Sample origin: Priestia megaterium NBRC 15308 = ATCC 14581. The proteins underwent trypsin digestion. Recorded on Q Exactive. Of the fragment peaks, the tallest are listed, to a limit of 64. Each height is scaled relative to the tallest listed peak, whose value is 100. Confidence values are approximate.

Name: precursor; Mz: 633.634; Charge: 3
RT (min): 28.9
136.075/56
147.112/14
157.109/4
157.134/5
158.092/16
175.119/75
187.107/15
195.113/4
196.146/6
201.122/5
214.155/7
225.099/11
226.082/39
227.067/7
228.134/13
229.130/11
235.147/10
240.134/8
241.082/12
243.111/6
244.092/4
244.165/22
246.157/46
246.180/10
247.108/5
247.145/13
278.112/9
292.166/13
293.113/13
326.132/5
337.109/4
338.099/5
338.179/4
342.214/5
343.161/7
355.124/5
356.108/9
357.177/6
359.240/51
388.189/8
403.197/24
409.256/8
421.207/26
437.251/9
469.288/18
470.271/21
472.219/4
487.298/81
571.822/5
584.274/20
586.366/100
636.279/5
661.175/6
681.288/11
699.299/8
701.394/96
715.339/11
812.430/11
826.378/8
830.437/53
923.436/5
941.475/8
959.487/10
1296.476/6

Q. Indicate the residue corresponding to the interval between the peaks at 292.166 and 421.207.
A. Measured gap 129.041 versus residue mass 129.043: a match to glutamate (E).

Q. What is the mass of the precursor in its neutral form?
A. The expression (m/z − 1.00728) × 3 evaluates to 1897.880 Da.

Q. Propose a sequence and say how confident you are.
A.
  KYEYNQNEEDVQIAR: 99%

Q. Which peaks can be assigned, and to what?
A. 586.366 y5, 701.394 y6, 487.298 y4, 175.119 y1, 136.075 imm. Y, 830.437 y7, 359.240 y3, 246.157 y2, 226.082 internal-NE-H2O, 421.207 b3, 403.197 b3-H2O, 470.271 y4-NH3, 584.274 b4, 469.288 y4-H2O, 158.092 y1-NH3, 292.166 b2, 293.113 internal-YE, 228.134 internal-VQ, 681.288 b5-NH3, 812.430 y7-H2O, 229.130 y2-NH3, 959.487 y8, 278.112 internal-YN, 941.475 y8-H2O, 826.378 b6, 343.161 internal-DVQ, 342.214 y3-NH3, 244.092 internal-NE, 157.109 y1-H2O

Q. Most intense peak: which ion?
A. Ion: y5. m/z: 586.366. Corresponds to the last 5 residues (VQIAR), charge 1+.

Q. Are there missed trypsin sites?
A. Missed sites: 1, after K1.